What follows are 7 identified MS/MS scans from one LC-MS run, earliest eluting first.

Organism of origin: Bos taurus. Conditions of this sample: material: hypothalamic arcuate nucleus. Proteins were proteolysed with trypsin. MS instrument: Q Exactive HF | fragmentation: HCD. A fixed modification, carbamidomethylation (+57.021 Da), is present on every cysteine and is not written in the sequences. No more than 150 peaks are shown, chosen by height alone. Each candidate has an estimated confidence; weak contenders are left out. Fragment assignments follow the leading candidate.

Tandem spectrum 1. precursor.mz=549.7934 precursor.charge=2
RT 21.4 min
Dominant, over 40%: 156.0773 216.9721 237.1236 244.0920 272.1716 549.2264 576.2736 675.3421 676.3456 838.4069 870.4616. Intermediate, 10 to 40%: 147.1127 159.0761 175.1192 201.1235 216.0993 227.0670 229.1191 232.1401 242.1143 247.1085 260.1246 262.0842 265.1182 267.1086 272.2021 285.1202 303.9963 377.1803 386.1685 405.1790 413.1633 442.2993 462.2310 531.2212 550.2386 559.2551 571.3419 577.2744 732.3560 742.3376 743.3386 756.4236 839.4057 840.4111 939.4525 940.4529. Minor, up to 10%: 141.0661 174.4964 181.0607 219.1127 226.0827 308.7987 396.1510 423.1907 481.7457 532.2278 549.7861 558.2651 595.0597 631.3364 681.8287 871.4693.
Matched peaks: y1+ = 147.1127, a2+ = 201.1235, b2+ = 229.1191, y4+ = 442.2993, y5+ = 571.3419, y7+ = 756.4236, y8+ = 870.4616, y8+ 13C = 871.4693
Sequences that fit:
1. VENGQEPVVK (90%)
Explained intensity: 11%
Another precursor seems to contribute: SATYVNTEGR [z=2] - b2+ = 159.0761, y1+ = 175.1192, y2+ = 232.1401, b3+ = 260.1246, y4+ = 462.2310, y5+ = 576.2736, y6+ = 675.3421, y7+ = 838.4069, y8+ = 939.4525

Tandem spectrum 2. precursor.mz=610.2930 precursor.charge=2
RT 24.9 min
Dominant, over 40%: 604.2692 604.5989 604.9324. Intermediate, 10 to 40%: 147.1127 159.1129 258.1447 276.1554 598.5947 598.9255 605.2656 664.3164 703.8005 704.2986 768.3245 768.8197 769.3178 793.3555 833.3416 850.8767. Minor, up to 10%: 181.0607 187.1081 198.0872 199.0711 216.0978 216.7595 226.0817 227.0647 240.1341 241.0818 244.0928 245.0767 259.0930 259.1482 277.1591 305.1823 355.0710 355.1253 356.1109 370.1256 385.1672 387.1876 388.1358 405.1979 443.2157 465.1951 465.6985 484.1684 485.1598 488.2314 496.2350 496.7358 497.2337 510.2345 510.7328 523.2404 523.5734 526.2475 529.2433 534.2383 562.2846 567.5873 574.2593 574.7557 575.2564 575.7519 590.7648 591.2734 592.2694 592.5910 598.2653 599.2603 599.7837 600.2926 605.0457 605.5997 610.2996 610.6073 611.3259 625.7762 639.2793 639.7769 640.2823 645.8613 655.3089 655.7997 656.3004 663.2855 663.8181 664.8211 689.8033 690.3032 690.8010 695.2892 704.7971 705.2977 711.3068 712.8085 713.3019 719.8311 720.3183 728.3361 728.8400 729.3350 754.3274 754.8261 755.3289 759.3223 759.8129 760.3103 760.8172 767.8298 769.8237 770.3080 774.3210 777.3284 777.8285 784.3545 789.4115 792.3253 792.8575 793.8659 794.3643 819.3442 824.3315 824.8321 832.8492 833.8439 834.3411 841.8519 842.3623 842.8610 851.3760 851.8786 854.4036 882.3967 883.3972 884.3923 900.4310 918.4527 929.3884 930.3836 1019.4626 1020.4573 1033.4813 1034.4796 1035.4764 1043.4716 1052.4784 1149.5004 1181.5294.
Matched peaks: y1+ = 147.1127, y2-H2O+ = 258.1447, y2-H2O+ 13C = 259.1482, y2+ = 276.1554, y2+ 13C = 277.1591, y3-H2O+ = 387.1876, y3+ = 405.1979, y4+ = 534.2383, y5+ = 663.2855, y6-H2O+ = 774.3210, y6+ = 792.3253
Sequences that fit:
1. LLAEEEEEEK via the M+1 peak (85%)
Explained intensity: 8%

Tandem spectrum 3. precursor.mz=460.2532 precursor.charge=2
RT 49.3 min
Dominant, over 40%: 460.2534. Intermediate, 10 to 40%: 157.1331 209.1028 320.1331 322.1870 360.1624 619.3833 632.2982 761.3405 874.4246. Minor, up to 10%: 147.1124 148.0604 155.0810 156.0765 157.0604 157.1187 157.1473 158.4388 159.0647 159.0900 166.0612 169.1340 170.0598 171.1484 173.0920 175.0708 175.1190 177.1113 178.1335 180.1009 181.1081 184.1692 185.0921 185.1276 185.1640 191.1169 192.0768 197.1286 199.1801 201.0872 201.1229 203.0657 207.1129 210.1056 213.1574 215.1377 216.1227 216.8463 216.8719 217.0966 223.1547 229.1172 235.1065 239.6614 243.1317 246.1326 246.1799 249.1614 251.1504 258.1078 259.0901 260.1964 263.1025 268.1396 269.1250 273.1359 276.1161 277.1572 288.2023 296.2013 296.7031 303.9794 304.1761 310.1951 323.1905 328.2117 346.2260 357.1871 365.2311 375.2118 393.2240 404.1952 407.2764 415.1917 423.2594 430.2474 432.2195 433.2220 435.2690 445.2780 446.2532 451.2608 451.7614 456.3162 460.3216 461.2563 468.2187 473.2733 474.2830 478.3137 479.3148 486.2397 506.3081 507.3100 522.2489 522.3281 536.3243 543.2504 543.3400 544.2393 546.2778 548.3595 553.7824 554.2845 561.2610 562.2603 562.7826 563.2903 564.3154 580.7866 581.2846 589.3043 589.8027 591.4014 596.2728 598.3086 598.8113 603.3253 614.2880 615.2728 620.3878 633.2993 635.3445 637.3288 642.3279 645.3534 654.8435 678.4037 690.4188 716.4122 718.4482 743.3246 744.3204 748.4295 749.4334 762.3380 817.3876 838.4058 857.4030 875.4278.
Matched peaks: y1+ = 175.1190, a2+ = 201.1229, b2+ = 229.1172, y2+ = 288.2023, y3+ = 435.2690, parent++ = 460.2534, y4+ = 506.3081, y4+ 13C = 507.3100, b6-H2O+ = 614.2880, b6-NH3+ = 615.2728, b6+ = 632.2982, b6+ 13C = 633.2993
Sequences that fit:
1. EVQGAFLR (90%)
Explained intensity: 27%

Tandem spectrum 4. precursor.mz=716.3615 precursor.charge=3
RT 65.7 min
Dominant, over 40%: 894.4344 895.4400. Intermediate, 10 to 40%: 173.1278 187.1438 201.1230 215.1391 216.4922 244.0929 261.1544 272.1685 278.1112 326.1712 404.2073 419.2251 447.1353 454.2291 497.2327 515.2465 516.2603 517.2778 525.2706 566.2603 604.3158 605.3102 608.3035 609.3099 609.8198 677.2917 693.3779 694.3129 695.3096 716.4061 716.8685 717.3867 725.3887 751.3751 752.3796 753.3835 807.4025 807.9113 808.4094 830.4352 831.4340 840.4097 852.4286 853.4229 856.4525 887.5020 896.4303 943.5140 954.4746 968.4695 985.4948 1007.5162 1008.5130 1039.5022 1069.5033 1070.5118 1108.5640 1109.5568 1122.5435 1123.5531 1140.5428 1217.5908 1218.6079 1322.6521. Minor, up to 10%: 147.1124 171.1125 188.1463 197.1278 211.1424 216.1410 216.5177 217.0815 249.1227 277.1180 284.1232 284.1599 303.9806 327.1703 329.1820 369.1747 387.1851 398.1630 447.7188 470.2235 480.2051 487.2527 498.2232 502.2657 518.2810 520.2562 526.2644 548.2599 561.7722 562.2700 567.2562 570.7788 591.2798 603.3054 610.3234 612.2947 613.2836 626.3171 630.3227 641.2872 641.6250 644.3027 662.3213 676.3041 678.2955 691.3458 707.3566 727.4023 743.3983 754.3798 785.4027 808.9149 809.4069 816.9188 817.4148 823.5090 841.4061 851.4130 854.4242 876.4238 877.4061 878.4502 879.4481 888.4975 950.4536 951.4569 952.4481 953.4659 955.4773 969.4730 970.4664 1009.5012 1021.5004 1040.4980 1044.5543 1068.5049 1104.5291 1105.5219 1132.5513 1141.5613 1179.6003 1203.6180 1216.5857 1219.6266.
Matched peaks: y1+ = 147.1124, b2+ = 171.1125, internal-IS-CO = 173.1278, internal-TI-CO = 187.1438, internal-TI-CO 13C = 188.1463, internal-TI-H2O = 197.1278, internal-IS = 201.1230, internal-PL = 211.1424, internal-TI = 215.1391, internal-TI 13C = 216.1410, internal-TD = 217.0815, internal-DQ = 244.0929, y2+ = 261.1544, internal-PLD = 326.1712, internal-SLQ = 329.1820, b4-H2O+ = 369.1747, b4+ = 387.1851, y7++ = 404.2073, y4+ = 419.2251, y8++ = 447.7188, internal-DQPL = 454.2291, a5+ = 487.2527, b5-H2O+ = 497.2327, b5-NH3+ = 498.2232, b5+ = 515.2465, y5+ = 566.2603, b6+ = 612.2947, internal-PLDQAT = 626.3171, y6-CH4SO+ = 630.3227, y6-H2O+ = 676.3041, y6-NH3+ = 677.2917, y6-NH3+ 13C = 678.2955, y6+ = 694.3129, b7+ = 725.3887, y7-CH4SO+ = 743.3983, y7+ = 807.4025, y7+ 13C = 808.4094, y7+ 13C2 = 809.4069, y15++ = 816.9188, y15++ 13C = 817.4148, y8-CH4SO+ = 830.4352, y8-CH4SO+ 13C = 831.4340, b8+ = 840.4097, b8+ 13C = 841.4061, y8-H2O+ = 876.4238, y8-NH3+ = 877.4061, y8+ = 894.4344, y8+ 13C = 895.4400, y9-CH4SO+ = 943.5140, b9-H2O+ = 950.4536, b9-H2O+ 13C = 951.4569, b9+ = 968.4695, b9+ 13C = 969.4730, y9+ = 1007.5162, y9+ 13C = 1008.5130, b10-H2O+ = 1021.5004, b10+ = 1039.5022, b10+ 13C = 1040.4980, y10+ = 1108.5640, b11-H2O+ = 1122.5435, b11-H2O+ 13C = 1123.5531, b11+ = 1140.5428, y11+ = 1179.6003, b13-H2O+ = 1322.6521
Sequences that fit:
1. LGTDQPLDQATISLQM(ox)GTNK (99%)
Explained intensity: 53%

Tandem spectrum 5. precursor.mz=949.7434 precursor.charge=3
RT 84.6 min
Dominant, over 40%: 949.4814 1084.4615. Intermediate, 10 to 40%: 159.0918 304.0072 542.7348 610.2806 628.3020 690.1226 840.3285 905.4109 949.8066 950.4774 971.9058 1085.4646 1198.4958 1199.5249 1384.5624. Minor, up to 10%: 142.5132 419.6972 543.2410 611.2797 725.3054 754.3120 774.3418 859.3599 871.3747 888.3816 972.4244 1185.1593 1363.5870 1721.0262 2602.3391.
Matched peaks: W immonium = 159.0918, y9++ = 542.7348, y9++ 13C = 543.2410, y5+ = 610.2806, y5+ 13C = 611.2797, b6+ = 628.3020, y6+ = 725.3054, b7-NH3+ = 774.3418, y7+ = 840.3285, b8-NH3+ = 888.3816, b8+ = 905.4109, y17++ = 971.9058, y9+ = 1084.4615, y9+ 13C = 1085.4646, y10+ = 1198.4958, y11+ = 1384.5624
Sequences that fit:
1. ASQQNVYNPSEGSTWNPFDDDNFSK (90%)
Explained intensity: 51%

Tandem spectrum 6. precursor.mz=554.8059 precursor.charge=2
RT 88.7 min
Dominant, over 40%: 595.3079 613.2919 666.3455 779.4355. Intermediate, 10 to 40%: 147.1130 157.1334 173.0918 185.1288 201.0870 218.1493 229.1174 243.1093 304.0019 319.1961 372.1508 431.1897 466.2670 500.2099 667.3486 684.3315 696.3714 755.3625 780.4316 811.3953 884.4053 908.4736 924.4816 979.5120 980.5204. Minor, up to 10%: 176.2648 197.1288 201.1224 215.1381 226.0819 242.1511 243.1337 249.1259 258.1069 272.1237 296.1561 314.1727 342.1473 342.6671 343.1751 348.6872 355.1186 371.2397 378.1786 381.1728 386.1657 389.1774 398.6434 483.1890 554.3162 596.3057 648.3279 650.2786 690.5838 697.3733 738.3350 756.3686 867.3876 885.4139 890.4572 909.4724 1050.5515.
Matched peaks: y1+ = 147.1130, a2+ = 157.1334, b2+ = 185.1288, y2-NH3+ = 201.1224, y2+ = 218.1493, y6++ = 348.6872, y6+ = 696.3714, y6+ 13C = 697.3733, y7+ = 811.3953, y8+ = 924.4816
Sequences that fit:
1. ALLDPSFFAK (99%)
Explained intensity: 18%
Another precursor seems to contribute: NQEQLAAELAEFTAK [z=3] - b2+ = 243.1093, y3+ = 319.1961, b3+ = 372.1508, y4+ = 466.2670, b4+ = 500.2099, y5+ = 595.3079, b5+ = 613.2919, y6+ = 666.3455, b6+ = 684.3315, b7+ = 755.3625, b8+ = 884.4053, y8+ = 908.4736, y9+ = 979.5120, y10+ = 1050.5515

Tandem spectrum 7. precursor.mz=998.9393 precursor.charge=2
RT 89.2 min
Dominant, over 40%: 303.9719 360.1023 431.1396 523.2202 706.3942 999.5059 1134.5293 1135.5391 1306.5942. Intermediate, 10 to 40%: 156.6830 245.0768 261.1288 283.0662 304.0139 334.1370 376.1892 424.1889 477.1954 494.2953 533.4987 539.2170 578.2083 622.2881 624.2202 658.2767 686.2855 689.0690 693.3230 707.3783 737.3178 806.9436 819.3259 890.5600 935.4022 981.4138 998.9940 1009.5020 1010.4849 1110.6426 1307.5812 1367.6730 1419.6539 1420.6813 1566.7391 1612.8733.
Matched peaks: b2+ = 245.0768, internal-DAF = 334.1370, b3+ = 360.1023, b4+ = 431.1396, y4+ = 494.2953, b5+ = 578.2083, y10+ = 1134.5293, y10+ 13C = 1135.5391, y12+ = 1306.5942, y13+ = 1419.6539, y14+ = 1566.7391
Sequences that fit:
1. DEDAFLGDPDTDPDSFLK (90%)
Explained intensity: 32%